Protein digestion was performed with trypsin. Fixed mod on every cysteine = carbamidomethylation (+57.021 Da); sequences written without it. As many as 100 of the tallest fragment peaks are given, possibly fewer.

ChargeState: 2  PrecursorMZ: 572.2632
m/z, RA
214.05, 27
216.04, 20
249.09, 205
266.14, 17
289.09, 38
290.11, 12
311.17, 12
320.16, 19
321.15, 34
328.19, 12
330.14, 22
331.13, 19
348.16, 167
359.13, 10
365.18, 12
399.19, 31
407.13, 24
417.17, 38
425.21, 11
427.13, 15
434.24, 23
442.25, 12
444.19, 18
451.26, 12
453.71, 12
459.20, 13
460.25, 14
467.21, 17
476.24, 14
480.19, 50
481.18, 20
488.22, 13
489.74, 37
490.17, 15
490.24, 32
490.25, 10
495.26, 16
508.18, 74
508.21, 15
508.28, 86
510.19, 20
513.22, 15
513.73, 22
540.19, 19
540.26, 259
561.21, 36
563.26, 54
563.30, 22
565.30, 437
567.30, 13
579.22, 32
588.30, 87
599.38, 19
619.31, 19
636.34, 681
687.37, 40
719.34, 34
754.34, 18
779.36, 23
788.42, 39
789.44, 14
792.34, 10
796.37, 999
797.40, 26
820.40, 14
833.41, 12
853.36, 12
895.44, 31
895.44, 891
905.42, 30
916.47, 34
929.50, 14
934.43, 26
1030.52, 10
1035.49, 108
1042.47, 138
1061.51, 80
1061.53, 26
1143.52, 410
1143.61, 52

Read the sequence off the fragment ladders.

Converting the precursor at m/z 572.2632 (2+) to neutral mass gives 1142.512 Da.

Beginning at water plus a proton (19.018), read the y ions from the C-terminus:
y ion 451.26: +432.24 = a gap of unknown composition
y ion 508.28: +57.02 = G
y ion 565.30: +57.02 = G
y ion 636.34: +71.04 = A
y ion 796.37: +160.03 = C(+57.02)
y ion 895.44: +99.07 = V
y ion 1042.47: +147.03 = M(+15.99)
The gap from the last y ion to the whole peptide (MH+) is 101.05, which corresponds to T

The b series goes from the N-terminus, and its starting value is a proton (1.007):
b2 249.09: +248.08 = tentatively M(+15.99) + T, order unknown
b3 348.16: +99.07 = V
b4 508.18: +160.02 = C(+57.02)
b5 579.22: +71.04 = A

Reading, N- to C-terminus: TM[Oxidation]VCAGG{432.24} (unresolved stretches are given as masses).

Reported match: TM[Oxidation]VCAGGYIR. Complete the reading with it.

YIR weighs 432.249, for the gap of 432.24.
Peptide mass: 1142.521 Da (calculated).

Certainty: very high
Fragment assignments: 249.09 -> b2, 289.09 -> CAG internal, 320.16 -> a3, 330.14 -> b3-H2O, 348.16 -> b3, 434.24 -> y3-NH3, 444.19 -> b4-CH4SO, 451.26 -> y3, 480.19 -> a4, 490.17 -> b4-H2O, 508.18 -> b4, 508.28 -> y4, 540.26 -> precursor-CH4SO²⁺, 561.21 -> b5-H2O, 563.26 -> precursor-H2O²⁺, 565.30 -> y5, 579.22 -> b5, 619.31 -> y6-NH3, 636.34 -> y6, 796.37 -> y7, 895.44 -> y8, 1042.47 -> y9, 1143.52 -> precursor